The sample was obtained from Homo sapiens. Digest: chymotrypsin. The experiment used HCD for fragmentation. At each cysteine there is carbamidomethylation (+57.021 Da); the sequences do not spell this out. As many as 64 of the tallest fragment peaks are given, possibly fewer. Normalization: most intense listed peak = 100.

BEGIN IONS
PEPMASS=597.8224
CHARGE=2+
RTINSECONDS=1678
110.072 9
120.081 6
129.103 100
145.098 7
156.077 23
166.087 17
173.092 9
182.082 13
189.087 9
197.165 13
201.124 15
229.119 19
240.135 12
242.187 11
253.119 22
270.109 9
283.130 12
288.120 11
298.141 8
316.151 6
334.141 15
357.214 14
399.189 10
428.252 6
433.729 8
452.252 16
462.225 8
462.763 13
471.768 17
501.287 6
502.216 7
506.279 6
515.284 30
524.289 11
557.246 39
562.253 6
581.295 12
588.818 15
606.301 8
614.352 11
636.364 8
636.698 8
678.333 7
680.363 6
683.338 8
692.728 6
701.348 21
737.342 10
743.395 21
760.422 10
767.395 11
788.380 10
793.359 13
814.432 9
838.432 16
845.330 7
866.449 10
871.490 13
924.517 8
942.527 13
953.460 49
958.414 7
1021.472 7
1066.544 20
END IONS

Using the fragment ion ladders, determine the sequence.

The 2+ precursor at m/z 597.8224 corresponds to a neutral mass of 1193.630 Da.

The y series is read from the C-terminus and starts from water plus a proton (19.018):
y1 166.087: +147.069 = F
y2 253.119: +87.032 = S
y4 452.252: +199.133 = tentatively A + K, order unknown
y5 581.295: +129.043 = E
y6 680.363: +99.068 = V
y7 767.395: +87.032 = S
y8 838.432: +71.037 = A
y9 953.460: +115.028 = D
y10 1066.544: +113.084 = L/I
Mass difference, last y ion to MH+: 128.09 = K

b series, read from the N-terminus, beginning at a proton (1.007):
b2 242.187: +241.180 = tentatively K + L/I, order unknown
b3 357.214: +115.027 = D
b4 428.252: +71.038 = A
b5 515.284: +87.032 = S
b6 614.352: +99.068 = V
b7 743.395: +129.043 = E
b8 871.490: +128.095 = K
b9 942.527: +71.037 = A
Beyond the last b ion, up to the whole peptide (MH+, less water): 234.10 = tentatively A + Y, or F + S, or H + P, order unknown

The sequence assigned to this spectrum is KIDASVEKASF, and its computed mass is 1193.629 Da. The mass differences alone cannot distinguish L from I.

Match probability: 0.99
Annotated peaks: 166.09 = y1, 253.12 = y2, 452.25 = y4, 581.30 = y5, 680.36 = y6, 767.40 = y7, 838.43 = y8, 953.46 = y9, 1066.54 = y10, 242.19 = b2, 357.21 = b3, 428.25 = b4, 515.28 = b5, 614.35 = b6, 743.40 = b7, 871.49 = b8, 942.53 = b9, 471.77 = b9++, 924.52 = b9-H2O, 462.76 = b9-H2O++, 506.28 = b10-H2O++, 588.82 = precursor-H2O++, 298.14 = SVE-H2O internal, 316.15 = SVE internal, 120.08 = imm(F)